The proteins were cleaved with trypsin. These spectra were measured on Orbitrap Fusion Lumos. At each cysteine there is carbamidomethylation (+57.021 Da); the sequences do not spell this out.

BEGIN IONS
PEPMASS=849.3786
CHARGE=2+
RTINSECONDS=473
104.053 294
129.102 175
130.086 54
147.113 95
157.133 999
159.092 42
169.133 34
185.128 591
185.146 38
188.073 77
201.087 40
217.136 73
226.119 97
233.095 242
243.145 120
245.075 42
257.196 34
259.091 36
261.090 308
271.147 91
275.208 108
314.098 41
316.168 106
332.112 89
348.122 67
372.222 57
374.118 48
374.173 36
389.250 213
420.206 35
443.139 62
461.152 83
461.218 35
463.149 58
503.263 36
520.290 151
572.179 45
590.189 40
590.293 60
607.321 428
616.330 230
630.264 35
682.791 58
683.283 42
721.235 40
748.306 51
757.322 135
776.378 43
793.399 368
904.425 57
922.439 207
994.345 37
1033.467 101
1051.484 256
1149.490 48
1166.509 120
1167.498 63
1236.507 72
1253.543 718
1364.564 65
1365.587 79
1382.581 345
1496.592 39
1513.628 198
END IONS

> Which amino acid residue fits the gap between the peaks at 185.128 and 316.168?
Peak-to-peak difference 131.040; matches methionine (M), residue mass 131.040.

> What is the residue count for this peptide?
A total of 14 residues.

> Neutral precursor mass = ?
First m/z − 1.00728, then × 2: 1696.743 Da.

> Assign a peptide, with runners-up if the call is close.
1) AIMESDEEWSMNKK | 0.99

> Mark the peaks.
104.053 (imm(M)) | 129.102 (y1-H2O+) | 130.086 (y1-NH3+) | 147.113 (y1+) | 157.133 (a2+) | 159.092 (imm(W)) | 185.128 (b2+) | 233.095 (ME-CO internal) | 243.145 (NK internal) | 245.075 (DE internal) | 257.196 (y2-H2O+) | 259.091 (EE internal) | 261.090 (ME internal) | 275.208 (y2+) | 316.168 (b3+) | 348.122 (MES internal) | 372.222 (y3-NH3+) | 374.118 (DEE internal) | 374.173 (IME internal) | 389.250 (y3+) | 461.152 (ESDE internal) | 461.218 (SMNK internal) | 463.149 (MESD internal) | 503.263 (y4-NH3+) | 520.290 (y4+) | 590.293 (y5-NH3+) | 607.321 (y5+) | 682.791 (y11-H2O++) | 683.283 (y11-NH3++) | 748.306 (y12-H2O++) | 757.322 (y12++) | 776.378 (y6-NH3+) | 793.399 (y6+) | 904.425 (y7-H2O+) | 922.439 (y7+) | 1033.467 (y8-H2O+) | 1051.484 (y8+) | 1149.490 (y9-NH3+) | 1166.509 (y9+) | 1236.507 (y10-NH3+) | 1253.543 (y10+) | 1364.564 (y11-H2O+) | 1382.581 (y11+) | 1496.592 (y12-NH3+) | 1513.628 (y12+)